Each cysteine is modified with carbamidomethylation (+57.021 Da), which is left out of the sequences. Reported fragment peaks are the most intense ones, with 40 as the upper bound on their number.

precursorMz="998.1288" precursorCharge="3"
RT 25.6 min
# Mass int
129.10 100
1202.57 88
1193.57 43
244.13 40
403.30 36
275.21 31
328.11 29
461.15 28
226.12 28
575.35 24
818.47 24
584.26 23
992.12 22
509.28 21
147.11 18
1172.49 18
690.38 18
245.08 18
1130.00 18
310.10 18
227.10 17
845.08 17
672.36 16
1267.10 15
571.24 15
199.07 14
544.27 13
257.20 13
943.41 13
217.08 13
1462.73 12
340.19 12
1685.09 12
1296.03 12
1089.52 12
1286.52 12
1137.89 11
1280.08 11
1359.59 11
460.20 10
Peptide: ESEDKPEIEDVGSDEEEEKKDGDKKK - 90%
Calculated monoisotopic mass: 2991.3680 Da
Bond coverage: 12 of 25
Measured neutral mass: 2991.365 Da
Residues the ladder does not order: E1-S2, E3-D4, P6-E7, I8-D10, V11-D14, E15-K19, G22-D23
Fragment annotation:
y1-H2O	129.10
y1	147.11
b2-H2O	199.07
b2	217.08
internal-PE	227.10
internal-DK	244.13
internal-ED	245.08
y2-H2O	257.20
y2	275.21
b3-H2O	328.11
internal-PEI	340.19
y3	403.30
internal-SEDK	460.20
b4	461.15
b5-H2O	571.24
y5	575.35
internal-PEIED	584.26
y6-H2O	672.36
y6	690.38
y7	818.47
prec-H2O³⁺	992.12
y19²⁺	1089.52
b10	1172.49
y21-H2O²⁺	1193.57
y21²⁺	1202.57
b23-H2O²⁺	1286.52
b24²⁺	1359.59
y12	1462.73

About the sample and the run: The origin of the sample is Homo sapiens. Sample conditions: clinical group: histologically normal; time: adult; material: testis; extract: basic reversed-phase peptide fractionation; method: basic reversed-phase fractionation, LTQ Orbitrap Elite; fraction: 08. Protein cleavage by trypsin. The method of fragmentation was HCD.